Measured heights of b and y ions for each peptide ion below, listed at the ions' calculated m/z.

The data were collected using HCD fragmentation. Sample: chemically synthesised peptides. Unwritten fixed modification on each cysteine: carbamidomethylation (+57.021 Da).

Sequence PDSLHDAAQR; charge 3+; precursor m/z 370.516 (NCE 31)
m/z 175.119; rel 71; ion y_1+
m/z 213.087; rel 11; ion b_2+
m/z 275.635; rel 6; ion b_5++
m/z 300.119; rel 27; ion b_3+
m/z 333.148; rel 22; ion b_6++
m/z 349.172; rel 40; ion y_6++
m/z 374.215; rel 24; ion y_3+
m/z 405.714; rel 12; ion y_7++
m/z 413.203; rel 9; ion b_4+
m/z 445.252; rel 100; ion y_4+
m/z 506.744; rel 11; ion y_9++
m/z 560.279; rel 92; ion y_5+
m/z 697.338; rel 20; ion y_6+

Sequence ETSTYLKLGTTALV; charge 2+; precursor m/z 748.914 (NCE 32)
m/z 118.086; rel 15; ion y_1+
m/z 231.098; rel 40; ion b_2+
m/z 231.170; rel 100; ion y_2+
m/z 302.207; rel 5; ion y_3+
m/z 318.130; rel 6; ion b_3+
m/z 419.177; rel 7; ion b_4+
m/z 582.241; rel 13; ion b_5+
m/z 598.314; rel 6; ion b_11++
m/z 674.408; rel 3; ion y_7+
m/z 695.325; rel 11; ion b_6+
m/z 802.503; rel 34; ion y_8+
m/z 823.420; rel 5; ion b_7+
m/z 915.587; rel 29; ion y_9+
m/z 936.504; rel 14; ion b_8+
m/z 993.525; rel 8; ion b_9+
m/z 1078.651; rel 15; ion y_10+
m/z 1094.573; rel 4; ion b_10+
m/z 1179.698; rel 5; ion y_11+
m/z 1195.620; rel 4; ion b_11+

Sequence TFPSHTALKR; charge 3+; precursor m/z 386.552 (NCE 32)
m/z 175.119; rel 45; ion y_1+
m/z 249.123; rel 13; ion b_2+
m/z 294.695; rel 2; ion y_5++
m/z 303.214; rel 9; ion y_2+
m/z 363.224; rel 61; ion y_6++
m/z 406.741; rel 47; ion y_7++
m/z 416.298; rel 13; ion y_3+
m/z 455.267; rel 59; ion y_8++
m/z 487.335; rel 46; ion y_4+
m/z 492.269; rel 2; ion b_9++
m/z 528.801; rel 1; ion y_9++
m/z 588.383; rel 100; ion y_5+
m/z 725.442; rel 29; ion y_6+
m/z 812.474; rel 33; ion y_7+

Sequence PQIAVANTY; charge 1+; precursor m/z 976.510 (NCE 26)
m/z 226.119; rel 45; ion b_2+
m/z 339.203; rel 58; ion b_3+
m/z 397.172; rel 3; ion y_3+
m/z 410.240; rel 100; ion b_4+
m/z 468.209; rel 3; ion y_4+
m/z 509.308; rel 86; ion b_5+
m/z 567.277; rel 6; ion y_5+
m/z 580.345; rel 59; ion b_6+
m/z 638.314; rel 8; ion y_6+
m/z 694.388; rel 28; ion b_7+
m/z 751.398; rel 10; ion y_7+
m/z 795.436; rel 30; ion b_8+

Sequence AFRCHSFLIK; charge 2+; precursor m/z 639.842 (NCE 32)
m/z 147.113; rel 99; ion y_1+
m/z 260.197; rel 41; ion y_2+
m/z 336.655; rel 6; ion b_5++
m/z 373.281; rel 7; ion y_3+
m/z 375.214; rel 8; ion b_3+
m/z 380.171; rel 57; ion b_6++
m/z 453.706; rel 91; ion b_7++
m/z 510.248; rel 100; ion b_8++
m/z 520.349; rel 6; ion y_4+
m/z 566.790; rel 18; ion b_9++
m/z 607.381; rel 9; ion y_5+
m/z 672.303; rel 10; ion b_5+
m/z 759.336; rel 11; ion b_6+
m/z 906.404; rel 34; ion b_7+
m/z 1019.488; rel 45; ion b_8+
m/z 1132.572; rel 11; ion b_9+

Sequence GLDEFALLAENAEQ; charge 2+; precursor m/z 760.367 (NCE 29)
m/z 147.076; rel 100; ion y_1+
m/z 171.113; rel 7; ion b_2+
m/z 276.119; rel 21; ion y_2+
m/z 286.140; rel 14; ion b_3+
m/z 347.156; rel 10; ion y_3+
m/z 415.182; rel 10; ion b_4+
m/z 461.199; rel 14; ion y_4+
m/z 562.251; rel 10; ion b_5+
m/z 590.242; rel 15; ion y_5+
m/z 633.288; rel 40; ion b_6+
m/z 661.279; rel 34; ion y_6+
m/z 746.372; rel 40; ion b_7+
m/z 774.363; rel 28; ion y_7+
m/z 859.456; rel 20; ion b_8+
m/z 887.447; rel 10; ion y_8+
m/z 930.493; rel 6; ion b_9+
m/z 958.484; rel 5; ion y_9+
m/z 1059.536; rel 3; ion b_10+
m/z 1244.616; rel 9; ion b_12+

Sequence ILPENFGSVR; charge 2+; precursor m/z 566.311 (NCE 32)
m/z 175.119; rel 3; ion y_1+
m/z 227.175; rel 10; ion b_2+
m/z 274.187; rel 1; ion y_2+
m/z 340.180; rel 1; ion y_6++
m/z 361.219; rel 1; ion y_3+
m/z 418.241; rel 9; ion y_4+
m/z 453.227; rel 100; ion y_8++
m/z 509.769; rel 5; ion y_9++
m/z 565.309; rel 8; ion y_5+
m/z 679.352; rel 34; ion y_6+
m/z 808.395; rel 18; ion y_7+
m/z 905.448; rel 66; ion y_8+
m/z 1018.532; rel 1; ion y_9+

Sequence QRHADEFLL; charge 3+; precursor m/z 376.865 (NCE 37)
m/z 132.102; rel 87; ion y_1+
m/z 285.167; rel 21; ion b_2+
m/z 304.649; rel 57; ion b_5++
m/z 369.170; rel 13; ion b_6++
m/z 422.226; rel 25; ion b_3+
m/z 493.263; rel 14; ion b_4+
m/z 608.290; rel 100; ion b_5+
m/z 636.324; rel 22; ion y_5+
m/z 737.333; rel 59; ion b_6+

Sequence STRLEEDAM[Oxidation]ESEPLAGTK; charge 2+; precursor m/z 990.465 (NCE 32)
m/z 147.113; rel 21; ion y_1+
m/z 248.160; rel 21; ion y_2+
m/z 305.182; rel 61; ion y_3+
m/z 345.188; rel 13; ion b_3+
m/z 376.219; rel 65; ion y_4+
m/z 586.356; rel 100; ion y_6+
m/z 716.357; rel 12; ion b_6+
m/z 802.430; rel 15; ion y_8+
m/z 831.384; rel 61; ion b_7+
m/z 902.421; rel 13; ion b_8+
m/z 1178.499; rel 19; ion b_10+
m/z 1265.531; rel 12; ion b_11+
m/z 1394.574; rel 66; ion b_12+
m/z 1604.711; rel 14; ion b_14+
m/z 1675.748; rel 16; ion b_15+
m/z 1833.817; rel 13; ion b_17+

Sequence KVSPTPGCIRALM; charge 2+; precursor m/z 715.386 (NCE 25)
m/z 150.058; rel 3; ion y_1+
m/z 228.171; rel 25; ion b_2+
m/z 315.203; rel 46; ion b_3+
m/z 459.238; rel 19; ion y_8++
m/z 490.281; rel 3; ion y_4+
m/z 509.762; rel 11; ion y_9++
m/z 513.303; rel 19; ion b_5+
m/z 548.800; rel 5; ion b_10++
m/z 558.289; rel 27; ion y_10++
m/z 584.319; rel 9; ion b_11++
m/z 601.805; rel 95; ion y_11++
m/z 603.365; rel 4; ion y_5+
m/z 640.861; rel 35; ion b_12++
m/z 651.339; rel 8; ion y_12++
m/z 820.417; rel 5; ion y_7+
m/z 917.470; rel 89; ion y_8+
m/z 1018.517; rel 11; ion y_9+
m/z 1115.570; rel 100; ion y_10+
m/z 1202.602; rel 95; ion y_11+
m/z 1301.670; rel 24; ion y_12+

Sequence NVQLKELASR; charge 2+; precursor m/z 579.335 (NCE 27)
m/z 175.119; rel 11; ion y_1+
m/z 214.119; rel 58; ion b_2+
m/z 262.151; rel 12; ion y_2+
m/z 333.188; rel 20; ion y_3+
m/z 342.177; rel 80; ion b_3+
m/z 352.208; rel 1; ion y_6++
m/z 408.751; rel 4; ion y_7++
m/z 446.272; rel 32; ion y_4+
m/z 455.261; rel 29; ion b_4+
m/z 472.780; rel 100; ion y_8++
m/z 522.314; rel 56; ion y_9++
m/z 575.315; rel 83; ion y_5+
m/z 583.356; rel 7; ion b_5+
m/z 703.410; rel 88; ion y_6+
m/z 712.399; rel 10; ion b_6+
m/z 816.494; rel 80; ion y_7+
m/z 825.483; rel 4; ion b_7+
m/z 896.520; rel 3; ion b_8+
m/z 944.552; rel 84; ion y_8+
m/z 983.552; rel 1; ion b_9+

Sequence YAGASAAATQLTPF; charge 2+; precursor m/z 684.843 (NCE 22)
m/z 166.086; rel 8; ion y_1+
m/z 235.108; rel 1; ion b_2+
m/z 263.139; rel 100; ion y_2+
m/z 363.166; rel 2; ion b_4+
m/z 364.187; rel 7; ion y_3+
m/z 450.198; rel 1; ion b_5+
m/z 521.235; rel 2; ion b_6+
m/z 592.273; rel 1; ion b_7+
m/z 663.310; rel 3; ion b_8+
m/z 706.377; rel 1; ion y_6+
m/z 764.357; rel 1; ion b_9+
m/z 892.416; rel 3; ion b_10+
m/z 1005.500; rel 5; ion b_11+
m/z 1106.548; rel 19; ion b_12+

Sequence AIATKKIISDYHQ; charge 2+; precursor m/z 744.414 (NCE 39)
m/z 147.076; rel 39; ion y_1+
m/z 185.128; rel 100; ion b_2+
m/z 256.166; rel 40; ion b_3+
m/z 284.135; rel 93; ion y_2+
m/z 357.213; rel 15; ion b_4+
m/z 447.199; rel 28; ion y_3+
m/z 485.308; rel 4; ion b_5+
m/z 562.226; rel 10; ion y_4+
m/z 613.403; rel 9; ion b_6+
m/z 649.258; rel 24; ion y_5+
m/z 726.487; rel 15; ion b_7+
m/z 762.342; rel 24; ion y_6+
m/z 839.571; rel 7; ion b_8+
m/z 875.426; rel 24; ion y_7+
m/z 1003.521; rel 20; ion y_8+
m/z 1041.630; rel 5; ion b_10+
m/z 1131.616; rel 5; ion y_9+
m/z 1204.694; rel 6; ion b_11+
m/z 1232.663; rel 3; ion y_10+